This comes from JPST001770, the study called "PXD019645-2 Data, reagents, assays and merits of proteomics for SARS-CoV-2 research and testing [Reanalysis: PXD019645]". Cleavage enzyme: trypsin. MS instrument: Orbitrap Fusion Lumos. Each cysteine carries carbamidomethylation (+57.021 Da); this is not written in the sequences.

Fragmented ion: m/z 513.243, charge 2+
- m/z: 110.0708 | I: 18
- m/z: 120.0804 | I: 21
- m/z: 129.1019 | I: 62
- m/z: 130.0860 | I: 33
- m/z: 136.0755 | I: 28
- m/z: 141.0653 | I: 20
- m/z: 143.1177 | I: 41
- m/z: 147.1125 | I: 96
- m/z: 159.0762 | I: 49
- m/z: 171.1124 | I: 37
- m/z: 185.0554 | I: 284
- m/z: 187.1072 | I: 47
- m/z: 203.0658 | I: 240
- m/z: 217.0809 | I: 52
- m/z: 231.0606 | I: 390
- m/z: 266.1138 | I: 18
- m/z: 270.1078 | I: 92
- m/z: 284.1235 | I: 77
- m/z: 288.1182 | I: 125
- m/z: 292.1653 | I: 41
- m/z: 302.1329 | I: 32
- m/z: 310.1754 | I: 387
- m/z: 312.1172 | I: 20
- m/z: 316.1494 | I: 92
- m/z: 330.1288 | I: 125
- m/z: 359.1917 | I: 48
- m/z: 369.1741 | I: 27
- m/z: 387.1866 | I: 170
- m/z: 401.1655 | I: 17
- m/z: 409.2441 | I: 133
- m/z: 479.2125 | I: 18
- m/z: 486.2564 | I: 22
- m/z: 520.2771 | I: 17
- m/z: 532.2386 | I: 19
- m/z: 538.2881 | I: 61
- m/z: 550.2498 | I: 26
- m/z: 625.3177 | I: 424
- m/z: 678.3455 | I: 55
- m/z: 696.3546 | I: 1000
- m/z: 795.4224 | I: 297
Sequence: DDVASEVYK, secure
Chemical formula: C44H68N10O18
Monoisotopic mass: 1024.4713 Da
Share of listed intensity explained: 87%
Precursor neutral mass: 1024.471 Da
Order not shown by the fragments: none
Fragment ions: 129.1019 y1-H2O; 130.0860 y1-NH3; 136.0755 Imm-Y; 141.0653 internal AS-H2O; 143.1177 internal VA-CO; 147.1125 y1; 159.0762 internal AS; 171.1124 internal VA; 203.0658 a2; 217.0809 internal SE; 231.0606 b2; 270.1078 internal ASE-H2O; 288.1182 internal ASE; 292.1653 y2-H2O; 302.1329 a3; 310.1754 y2; 312.1172 b3-H2O; 316.1494 internal SEV; 330.1288 b3; 387.1866 internal VASE; 401.1655 b4; 409.2441 y3; 479.2125 internal SEVY; 520.2771 y4-H2O; 538.2881 y4; 625.3177 y5; 678.3455 y6-H2O; 696.3546 y6; 795.4224 y7